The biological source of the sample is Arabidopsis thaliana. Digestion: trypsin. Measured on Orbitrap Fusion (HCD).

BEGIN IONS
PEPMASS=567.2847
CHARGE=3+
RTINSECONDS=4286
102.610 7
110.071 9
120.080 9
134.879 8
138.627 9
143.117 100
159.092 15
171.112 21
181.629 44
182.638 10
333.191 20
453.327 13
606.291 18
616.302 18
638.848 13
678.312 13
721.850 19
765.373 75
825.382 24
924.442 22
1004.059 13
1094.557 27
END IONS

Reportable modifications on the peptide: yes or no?
No, there is none to report.

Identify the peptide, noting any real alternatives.
1) AVSPNHGIVFDETWK: confident, 99%

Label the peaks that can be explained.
{"143.117": "a2", "765.373": "y13²⁺", "1094.557": "y9", "825.382": "y6", "924.442": "y7", "171.112": "b2", "333.191": "y2", "721.850": "y12²⁺", "606.291": "b6", "616.302": "y10²⁺", "159.092": "W immonium", "678.312": "y5", "120.080": "F immonium", "110.071": "H immonium"}

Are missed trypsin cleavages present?
None present.